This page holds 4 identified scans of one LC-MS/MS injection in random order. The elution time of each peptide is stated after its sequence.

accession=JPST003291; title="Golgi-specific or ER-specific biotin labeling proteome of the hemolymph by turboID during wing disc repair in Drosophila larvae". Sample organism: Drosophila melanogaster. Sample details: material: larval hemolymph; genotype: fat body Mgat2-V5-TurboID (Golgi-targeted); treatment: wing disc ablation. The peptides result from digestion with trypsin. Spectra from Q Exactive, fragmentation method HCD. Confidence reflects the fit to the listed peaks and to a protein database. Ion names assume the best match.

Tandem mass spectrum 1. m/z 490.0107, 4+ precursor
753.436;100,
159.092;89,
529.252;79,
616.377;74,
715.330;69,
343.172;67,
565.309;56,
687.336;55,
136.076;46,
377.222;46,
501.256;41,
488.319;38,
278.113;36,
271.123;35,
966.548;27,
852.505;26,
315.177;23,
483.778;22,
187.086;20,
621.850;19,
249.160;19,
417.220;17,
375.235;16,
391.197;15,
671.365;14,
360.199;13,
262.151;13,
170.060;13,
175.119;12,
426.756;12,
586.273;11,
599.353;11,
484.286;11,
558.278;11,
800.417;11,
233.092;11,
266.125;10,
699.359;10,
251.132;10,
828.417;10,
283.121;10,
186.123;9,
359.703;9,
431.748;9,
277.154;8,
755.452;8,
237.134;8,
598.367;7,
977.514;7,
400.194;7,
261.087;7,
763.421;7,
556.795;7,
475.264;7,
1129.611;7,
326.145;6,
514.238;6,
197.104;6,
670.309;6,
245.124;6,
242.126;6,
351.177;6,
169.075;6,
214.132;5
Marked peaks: [(175.119, "y1 +R"), (262.151, "y2 +S"), (375.235, "y3 +L"), (488.319, "y4 +L"), (616.377, "y5 +Q"), (753.436, "y6 +H"), (377.222, "y6^2+"), (852.505, "y7 +V"), (426.756, "y7^2+"), (966.548, "y8 +N"), (483.778, "y8^2+"), (1129.611, "y9 +Y"), (565.309, "y9^2+"), (621.850, "y10^2+ +L"), (214.132, "b2 +RG"), (343.172, "b3 +E"), (529.252, "b4 +W"), (715.330, "b5 +W"), (828.417, "b6 +L"), (245.124, "y2-17"), (598.367, "y5-18"), (599.353, "y5-17"), (475.264, "y8-17^2+"), (556.795, "y9-17^2+"), (197.104, "b2-17"), (326.145, "b3-17"), (315.177, "a3"), (501.256, "a4"), (687.336, "a5"), (800.417, "a6"), (237.134, "VH internal"), (249.160, "LY-28 internal"), (266.125, "HQ internal"), (277.154, "LY internal"), (278.113, "YN internal"), (351.177, "NVH internal"), (391.197, "LYN internal"), (514.238, "YNVH internal"), (136.076, "imm(Y)"), (159.092, "imm(W)")]
Putative peptide: RGEWWLYNVHQLLSR - 99%
Recorded at 45.5 min

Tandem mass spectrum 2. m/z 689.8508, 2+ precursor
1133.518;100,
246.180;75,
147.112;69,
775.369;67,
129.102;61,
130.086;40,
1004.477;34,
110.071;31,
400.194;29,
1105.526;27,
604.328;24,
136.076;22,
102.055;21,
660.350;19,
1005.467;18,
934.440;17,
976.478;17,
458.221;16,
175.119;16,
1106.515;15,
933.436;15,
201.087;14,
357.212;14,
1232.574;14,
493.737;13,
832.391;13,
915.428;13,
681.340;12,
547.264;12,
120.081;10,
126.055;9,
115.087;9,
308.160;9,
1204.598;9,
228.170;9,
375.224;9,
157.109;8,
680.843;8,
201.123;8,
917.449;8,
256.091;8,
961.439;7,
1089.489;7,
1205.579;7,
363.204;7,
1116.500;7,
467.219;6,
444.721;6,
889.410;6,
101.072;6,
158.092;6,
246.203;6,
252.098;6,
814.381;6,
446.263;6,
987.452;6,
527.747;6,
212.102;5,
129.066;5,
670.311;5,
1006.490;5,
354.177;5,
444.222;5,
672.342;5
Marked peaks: [(147.112, "y1 +K"), (246.180, "y2 +V"), (375.224, "y3 +E"), (446.263, "y4 +A"), (604.328, "y6 +GT"), (400.194, "b3 +RQD"), (547.264, "b4 +F"), (660.350, "b5 +I"), (775.369, "b6 +D"), (832.391, "b7 +G"), (933.436, "b8 +T"), (467.219, "b8^2+"), (1004.477, "b9 +A"), (1133.518, "b10 +E"), (1232.574, "b11 +V"), (129.102, "y1-18"), (130.086, "y1-17"), (228.170, "y2-18"), (357.212, "y3-18"), (1204.598, "y11-18"), (1205.579, "y11-17"), (814.381, "b7-18"), (915.428, "b8-18"), (458.221, "b8-18^2+"), (987.452, "b9-17"), (493.737, "b9-18^2+"), (1116.500, "b10-17"), (976.478, "a9"), (1105.526, "a10"), (680.843, "p-18^2+"), (681.340, "p-17^2+"), (201.087, "AE internal"), (101.072, "imm(Q)"), (102.055, "imm(E)"), (120.081, "imm(F)"), (934.440, "b8 iso1")]
Putative peptide: RQDFIDGTAEVK - 99%
Recorded at 18.0 min

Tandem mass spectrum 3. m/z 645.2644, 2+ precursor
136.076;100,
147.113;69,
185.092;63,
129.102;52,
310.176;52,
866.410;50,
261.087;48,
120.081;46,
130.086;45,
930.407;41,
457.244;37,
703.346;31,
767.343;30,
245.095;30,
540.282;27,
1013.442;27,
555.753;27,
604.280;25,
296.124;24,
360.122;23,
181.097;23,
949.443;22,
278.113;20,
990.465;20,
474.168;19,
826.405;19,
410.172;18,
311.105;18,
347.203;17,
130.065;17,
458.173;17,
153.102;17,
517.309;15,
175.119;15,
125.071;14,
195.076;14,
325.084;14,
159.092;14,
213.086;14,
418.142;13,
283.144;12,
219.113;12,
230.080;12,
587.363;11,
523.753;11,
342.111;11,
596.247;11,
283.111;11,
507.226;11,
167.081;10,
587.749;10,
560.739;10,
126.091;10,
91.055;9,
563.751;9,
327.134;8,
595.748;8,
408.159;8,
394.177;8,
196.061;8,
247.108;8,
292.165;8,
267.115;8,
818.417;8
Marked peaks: [(147.113, "y1 +K"), (310.176, "y2 +Y"), (457.244, "y3 +F"), (604.280, "y4 +M(ox)"), (767.343, "y5 +Y"), (930.407, "y6 +Y"), (587.749, "y8^2+ +PM(ox)"), (213.086, "b2 +DP"), (360.122, "b3 +M(ox)"), (129.102, "y1-18"), (130.086, "y1-17"), (292.165, "y2-18"), (540.282, "y4-64"), (703.346, "y5-64"), (866.410, "y6-64"), (1013.442, "y7-64"), (555.753, "y8-64^2+"), (195.076, "b2-18"), (296.124, "b3-64"), (342.111, "b3-18"), (185.092, "a2"), (245.095, "PM(ox) internal"), (283.111, "M(ox)Y-28 internal"), (311.105, "M(ox)Y internal"), (327.134, "YY internal"), (408.159, "PM(ox)Y internal"), (458.173, "YM(ox)F internal"), (474.168, "M(ox)YY internal"), (120.081, "imm(F)"), (136.076, "imm(Y)")]
Putative peptide: DPM(ox)YYM(ox)FYK - 99%
Recorded at 27.5 min

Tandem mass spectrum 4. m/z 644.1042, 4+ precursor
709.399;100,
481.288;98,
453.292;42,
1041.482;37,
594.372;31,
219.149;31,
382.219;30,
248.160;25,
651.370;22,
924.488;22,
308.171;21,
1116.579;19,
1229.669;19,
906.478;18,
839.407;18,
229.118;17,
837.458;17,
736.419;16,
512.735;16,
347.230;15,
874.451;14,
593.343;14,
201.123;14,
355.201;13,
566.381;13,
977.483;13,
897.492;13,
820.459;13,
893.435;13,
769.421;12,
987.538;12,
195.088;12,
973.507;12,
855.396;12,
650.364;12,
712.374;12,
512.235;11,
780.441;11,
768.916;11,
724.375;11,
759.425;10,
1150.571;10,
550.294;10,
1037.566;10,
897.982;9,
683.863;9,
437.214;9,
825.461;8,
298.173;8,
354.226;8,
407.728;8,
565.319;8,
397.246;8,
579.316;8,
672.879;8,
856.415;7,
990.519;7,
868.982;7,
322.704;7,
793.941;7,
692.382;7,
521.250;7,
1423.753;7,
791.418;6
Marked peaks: [(248.160, "y2 +TK"), (347.230, "y3 +V"), (322.704, "y6^2+ +PSL"), (759.425, "y7 +D"), (874.451, "y8 +D"), (987.538, "y9 +L"), (1116.579, "y10 +E"), (1229.669, "y11 +L"), (683.863, "y12^2+ +H"), (1423.753, "y13 +G"), (712.374, "y13^2+"), (768.916, "y14^2+ +L"), (825.461, "y15^2+ +L"), (868.982, "y16^2+ +S"), (897.492, "y17^2+ +G"), (990.519, "y19^2+ +DA"), (382.219, "b4"), (481.288, "b5 +V"), (594.372, "b6 +L"), (709.399, "b7 +D"), (355.201, "b7^2+"), (780.441, "b8 +A"), (837.458, "b9 +G"), (924.488, "b10 +S"), (1037.566, "b11 +L"), (672.879, "b14^2+ +LGH"), (793.941, "b16^2+ +LE"), (692.382, "b7-17"), (906.478, "b10-18"), (354.226, "a4"), (453.292, "a5"), (566.381, "a6"), (195.088, "GH internal"), (201.123, "SL internal"), (229.118, "LD internal"), (308.171, "LGH internal"), (397.246, "PSLV internal"), (437.214, "GHLE internal"), (769.421, "y14^2+ iso1")]
Putative peptide: RPGAVLDAGSLLGHLELDDPSLVTK - 99%
Recorded at 47.4 min